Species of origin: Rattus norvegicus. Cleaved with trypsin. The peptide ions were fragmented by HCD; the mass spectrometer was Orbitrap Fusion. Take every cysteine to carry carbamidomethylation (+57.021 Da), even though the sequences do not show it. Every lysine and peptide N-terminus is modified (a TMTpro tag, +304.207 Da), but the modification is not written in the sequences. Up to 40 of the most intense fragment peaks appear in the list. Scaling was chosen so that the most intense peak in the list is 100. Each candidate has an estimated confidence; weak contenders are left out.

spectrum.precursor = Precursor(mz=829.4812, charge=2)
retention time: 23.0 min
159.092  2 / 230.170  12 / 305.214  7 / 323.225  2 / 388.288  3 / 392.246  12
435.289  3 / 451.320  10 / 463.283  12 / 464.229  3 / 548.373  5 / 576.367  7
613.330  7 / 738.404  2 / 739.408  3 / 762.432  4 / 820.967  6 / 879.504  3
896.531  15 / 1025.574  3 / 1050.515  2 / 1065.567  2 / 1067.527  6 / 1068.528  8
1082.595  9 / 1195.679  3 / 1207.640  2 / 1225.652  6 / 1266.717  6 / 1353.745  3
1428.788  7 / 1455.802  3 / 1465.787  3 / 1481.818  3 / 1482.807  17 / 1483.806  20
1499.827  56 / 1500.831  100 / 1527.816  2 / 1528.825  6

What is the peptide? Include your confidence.
#1 SAIGEGMTRK (confidence 0.99)

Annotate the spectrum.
{"tag ion": 305.214, "b1": 392.246, "a2": 435.289, "y1": 451.320, "b2": 463.283, "a3": 548.373, "b3": 576.367, "b5": 762.432, "parent-NH3²⁺": 820.967, "y5-NH3": 879.504, "y5": 896.531, "y6": 1025.574, "y7-NH3": 1065.567, "y7": 1082.595, "y8": 1195.679, "b9": 1207.640, "y9": 1266.717}